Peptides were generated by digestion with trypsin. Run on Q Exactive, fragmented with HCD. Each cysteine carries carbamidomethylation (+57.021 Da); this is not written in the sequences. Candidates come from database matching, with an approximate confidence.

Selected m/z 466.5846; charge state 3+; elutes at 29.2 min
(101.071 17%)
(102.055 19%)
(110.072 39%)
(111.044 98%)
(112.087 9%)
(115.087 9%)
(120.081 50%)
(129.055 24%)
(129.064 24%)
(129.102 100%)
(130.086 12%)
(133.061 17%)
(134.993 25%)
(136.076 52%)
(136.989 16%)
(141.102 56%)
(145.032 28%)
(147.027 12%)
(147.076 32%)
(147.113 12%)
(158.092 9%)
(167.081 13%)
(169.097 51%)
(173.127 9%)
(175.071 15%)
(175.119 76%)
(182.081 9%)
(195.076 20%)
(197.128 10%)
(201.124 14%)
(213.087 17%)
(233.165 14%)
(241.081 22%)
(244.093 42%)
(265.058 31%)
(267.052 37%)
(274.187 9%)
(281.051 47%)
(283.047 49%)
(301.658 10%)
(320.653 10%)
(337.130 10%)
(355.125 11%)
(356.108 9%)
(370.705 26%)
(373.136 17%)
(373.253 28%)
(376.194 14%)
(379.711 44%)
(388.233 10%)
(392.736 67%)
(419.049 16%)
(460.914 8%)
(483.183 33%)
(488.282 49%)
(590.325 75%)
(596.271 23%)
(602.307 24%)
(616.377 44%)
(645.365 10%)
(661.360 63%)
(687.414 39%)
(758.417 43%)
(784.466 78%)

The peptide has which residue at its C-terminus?
Arginine, i.e. R.

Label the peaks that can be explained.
[(175.119, "y1"), (274.187, "y2"), (373.253, "y3"), (488.282, "y4"), (616.377, "y5"), (687.414, "y6"), (784.466, "y7"), (392.736, "y7(2+)"), (373.136, "b3"), (158.092, "y1-NH3"), (241.081, "b2-NH3"), (355.125, "b3-H2O"), (356.108, "b3-NH3"), (483.183, "b4-H2O"), (596.271, "b5-H2O"), (101.071, "a1"), (102.055, "Imm-E"), (112.087, "Imm-R-NH3")]

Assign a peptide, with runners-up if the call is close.
#1 QEDQLPAKDVVR 99%

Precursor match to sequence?
By calculation the m/z is 466.5843, which means an error of +0.7 ppm.

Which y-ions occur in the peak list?
y1, y2, y3, y4, y5, y6 and y7.

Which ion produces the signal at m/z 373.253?
The ion y3 accounts for m/z 373.253: the last 3 residues (VVR), charge 1+.

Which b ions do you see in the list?
b3.